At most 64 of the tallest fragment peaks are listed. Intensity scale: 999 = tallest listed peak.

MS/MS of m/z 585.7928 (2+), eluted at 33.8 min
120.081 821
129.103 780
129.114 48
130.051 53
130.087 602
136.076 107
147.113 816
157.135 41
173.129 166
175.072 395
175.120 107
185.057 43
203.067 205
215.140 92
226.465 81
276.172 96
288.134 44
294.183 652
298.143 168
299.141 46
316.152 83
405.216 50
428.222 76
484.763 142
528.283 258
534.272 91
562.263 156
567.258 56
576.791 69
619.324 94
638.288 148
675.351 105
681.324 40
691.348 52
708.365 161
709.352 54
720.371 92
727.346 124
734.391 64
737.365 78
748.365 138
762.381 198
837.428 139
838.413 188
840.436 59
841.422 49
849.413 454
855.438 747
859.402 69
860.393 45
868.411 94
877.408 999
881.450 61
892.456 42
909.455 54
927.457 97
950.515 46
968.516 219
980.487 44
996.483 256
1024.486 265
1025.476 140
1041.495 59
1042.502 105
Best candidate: DSIFREEFK - 0.99
Modifications: none
Order not shown by the fragments: none
Annotation: Imm-F (120.081); y(1)-H2O (129.103); Imm-R (129.114); y(1)-NH3 (130.087); y(1) (147.113); a(2) (175.072); b(2)-H2O (185.057); b(2) (203.067); y(2)-H2O (276.172); y(2) (294.183); b(3)-H2O (298.143); b(3) (316.152); y(3)-H2O (405.216); y(6)++ (428.222); y(7)++ (484.763); y(8)++ (528.283); internal-FREE (562.263); parent-H2O++ (576.791); b(5) (619.324); y(5)-NH3 (691.348); y(5) (708.365); a(6) (720.371); b(6) (748.365); y(6)-H2O (837.428); y(6)-NH3 (838.413); a(7) (849.413); y(6) (855.438); b(7)-H2O (859.402); b(7) (877.408); y(7)-H2O (950.515); y(7) (968.516); a(8) (996.483); b(8) (1024.486)

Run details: Proteins were subjected to digestion with trypsin. The data were collected using HCD fragmentation.